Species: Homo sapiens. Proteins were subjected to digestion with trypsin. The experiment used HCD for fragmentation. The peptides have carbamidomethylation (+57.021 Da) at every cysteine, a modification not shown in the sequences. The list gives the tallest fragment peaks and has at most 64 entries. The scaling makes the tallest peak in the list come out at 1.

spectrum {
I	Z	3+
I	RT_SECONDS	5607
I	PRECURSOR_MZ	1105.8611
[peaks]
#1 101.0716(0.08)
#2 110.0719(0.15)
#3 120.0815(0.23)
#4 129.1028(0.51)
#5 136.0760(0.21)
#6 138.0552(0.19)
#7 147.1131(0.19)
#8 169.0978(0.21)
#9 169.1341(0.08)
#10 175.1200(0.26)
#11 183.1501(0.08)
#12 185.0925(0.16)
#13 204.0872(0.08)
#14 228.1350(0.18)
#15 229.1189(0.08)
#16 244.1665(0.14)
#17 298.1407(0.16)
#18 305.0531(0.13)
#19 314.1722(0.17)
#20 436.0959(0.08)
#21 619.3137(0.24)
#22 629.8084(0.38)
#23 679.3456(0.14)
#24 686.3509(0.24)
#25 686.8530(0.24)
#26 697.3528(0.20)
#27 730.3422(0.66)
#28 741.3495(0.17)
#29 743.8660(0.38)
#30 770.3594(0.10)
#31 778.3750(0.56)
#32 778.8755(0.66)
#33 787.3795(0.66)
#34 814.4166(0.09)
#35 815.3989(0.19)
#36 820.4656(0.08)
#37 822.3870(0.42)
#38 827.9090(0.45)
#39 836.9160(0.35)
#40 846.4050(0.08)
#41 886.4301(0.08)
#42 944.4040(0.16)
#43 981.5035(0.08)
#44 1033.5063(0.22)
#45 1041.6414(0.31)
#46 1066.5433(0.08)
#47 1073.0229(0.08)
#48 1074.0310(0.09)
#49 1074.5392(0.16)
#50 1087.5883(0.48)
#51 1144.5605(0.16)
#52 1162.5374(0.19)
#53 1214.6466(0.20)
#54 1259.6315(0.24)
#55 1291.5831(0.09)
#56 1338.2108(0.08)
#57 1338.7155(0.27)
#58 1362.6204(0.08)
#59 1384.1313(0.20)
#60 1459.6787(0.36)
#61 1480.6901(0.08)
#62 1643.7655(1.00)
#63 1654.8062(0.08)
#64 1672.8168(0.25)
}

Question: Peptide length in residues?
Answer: 30 residues.

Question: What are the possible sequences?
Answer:
  KPLSTHSTEYNLDSVPSPAEEFADFATFSK (confidence 0.99)

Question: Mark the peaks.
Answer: 110.0719 = immonium H, 120.0815 = immonium F, 129.1028 = y1-H2O+, 136.0760 = immonium Y, 147.1131 = y1+, 169.0978 = int. PA, 185.0925 = int. PS, 228.1350 = int. NL, 229.1189 = int. LD, 298.1407 = int. PAE, 629.8084 = b11++, 686.3509 = b12++, 686.8530 = b12++ M+1, 730.3422 = y13++, 743.8660 = b13++, 778.3750 = b14-H2O++, 778.8755 = b14-NH3++, 787.3795 = b14++, 815.3989 = y7+, 822.3870 = y15++, 827.9090 = b15-H2O++, 836.9160 = b15++, 886.4301 = y8+, 981.5035 = b9+, 1033.5063 = y9+, 1144.5605 = b10+, 1162.5374 = y10+, 1291.5831 = y11+, 1362.6204 = y12+, 1459.6787 = y13+, 1643.7655 = y15+, 1654.8062 = b15-H2O+, 1672.8168 = b15+

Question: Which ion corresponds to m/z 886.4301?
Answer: The ion y8+ gives the peak at m/z 886.4301; it corresponds to the last 8 residues (ADFATFSK), charge 1+.

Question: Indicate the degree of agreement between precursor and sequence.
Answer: The deviation from the calculated m/z of 1105.8612 is -0.1 ppm.

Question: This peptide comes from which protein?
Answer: Aftiphilin (AFTPH, Q6ULP2), residues 210 to 239.